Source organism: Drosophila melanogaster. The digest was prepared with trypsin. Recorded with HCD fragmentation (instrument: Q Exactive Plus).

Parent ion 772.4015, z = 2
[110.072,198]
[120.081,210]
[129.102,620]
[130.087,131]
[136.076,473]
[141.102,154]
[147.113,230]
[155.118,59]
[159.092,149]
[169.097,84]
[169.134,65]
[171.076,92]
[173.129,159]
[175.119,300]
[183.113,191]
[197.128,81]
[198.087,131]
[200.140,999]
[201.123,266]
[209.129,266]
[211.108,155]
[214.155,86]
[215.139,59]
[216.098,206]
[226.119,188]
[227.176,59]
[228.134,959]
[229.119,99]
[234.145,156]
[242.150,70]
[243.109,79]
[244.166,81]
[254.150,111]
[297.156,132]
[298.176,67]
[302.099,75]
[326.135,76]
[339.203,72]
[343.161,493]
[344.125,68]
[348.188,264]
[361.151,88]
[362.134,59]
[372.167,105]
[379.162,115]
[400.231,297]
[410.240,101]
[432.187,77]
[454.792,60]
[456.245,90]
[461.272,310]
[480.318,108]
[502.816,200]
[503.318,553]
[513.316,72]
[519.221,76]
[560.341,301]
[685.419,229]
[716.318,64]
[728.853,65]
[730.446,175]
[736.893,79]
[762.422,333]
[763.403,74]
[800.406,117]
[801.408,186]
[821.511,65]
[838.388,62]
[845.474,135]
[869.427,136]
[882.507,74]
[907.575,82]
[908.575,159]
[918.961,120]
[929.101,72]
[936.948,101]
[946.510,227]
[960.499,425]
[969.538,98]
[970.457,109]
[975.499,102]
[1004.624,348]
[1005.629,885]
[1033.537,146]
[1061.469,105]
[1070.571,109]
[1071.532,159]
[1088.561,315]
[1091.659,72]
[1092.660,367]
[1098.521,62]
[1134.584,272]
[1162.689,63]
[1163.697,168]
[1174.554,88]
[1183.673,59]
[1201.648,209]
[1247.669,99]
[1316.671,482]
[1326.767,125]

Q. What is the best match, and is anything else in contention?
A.
* NLDLQDDGIVLNSK: 0.99

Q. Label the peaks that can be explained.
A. 147.113 y1, 234.145 y2, 348.188 y3, 461.272 y4, 560.341 y5, 730.446 y7, 845.474 y8, 960.499 y9, 1088.561 y10, 1201.648 y11, 1316.671 y12, 228.134 b2, 343.161 b3, 456.245 b4, 129.102 y1-H2O, 130.087 y1-NH3, 1071.532 y10-NH3, 211.108 b2-NH3, 326.135 b3-NH3, 200.140 a2, 763.403 p-H2O(2+)

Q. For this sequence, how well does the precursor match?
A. With a calculated m/z of 772.4018, the error comes to -0.3 ppm.